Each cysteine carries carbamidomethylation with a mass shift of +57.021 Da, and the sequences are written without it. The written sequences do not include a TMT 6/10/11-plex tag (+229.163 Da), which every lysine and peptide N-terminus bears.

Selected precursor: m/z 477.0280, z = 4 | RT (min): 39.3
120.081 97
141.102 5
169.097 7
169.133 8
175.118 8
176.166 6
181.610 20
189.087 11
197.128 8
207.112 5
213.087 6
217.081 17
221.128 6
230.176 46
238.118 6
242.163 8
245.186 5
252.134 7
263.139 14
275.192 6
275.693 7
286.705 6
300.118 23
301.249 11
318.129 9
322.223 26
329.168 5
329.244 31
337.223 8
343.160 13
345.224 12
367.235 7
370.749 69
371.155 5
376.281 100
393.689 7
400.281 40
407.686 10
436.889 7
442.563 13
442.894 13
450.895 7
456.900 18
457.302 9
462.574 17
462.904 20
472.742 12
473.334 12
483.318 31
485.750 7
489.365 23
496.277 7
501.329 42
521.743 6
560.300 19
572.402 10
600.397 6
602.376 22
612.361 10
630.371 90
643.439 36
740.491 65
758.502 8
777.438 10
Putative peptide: VATEFSETAPAT[Dehydrated]LK (fairly confident, 90%)
PTMs: dehydration on T12; Monoisotopic mass: 1904.0661 Da; Precursor mass error: +8.8 ppm; Intensity explained: 62%; Bonds covered: 10 of 13; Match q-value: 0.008; Organism: Escherichia coli; Measured neutral mass: 1904.083 Da; Residues the ladder does not order: S6-A9
Fragment assignments:
120.081 → Imm-F
141.102 → internal-AP-28
169.097 → internal-AP
245.186 → y2(2+)
286.705 → y3(2+)
301.249 → a1
322.223 → y4(2+)
329.244 → b1
370.749 → y5(2+)
376.281 → y1
400.281 → b2
473.334 → a3
483.318 → b3-18
489.365 → y2
501.329 → b3
572.402 → y3
602.376 → a4
612.361 → b4-18
630.371 → b4
643.439 → y4
740.491 → y5
777.438 → b5

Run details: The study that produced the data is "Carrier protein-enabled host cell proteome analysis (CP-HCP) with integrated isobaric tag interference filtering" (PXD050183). The material is from Escherichia coli. Protein cleavage by trypsin. Acquired on Orbitrap Fusion with HCD.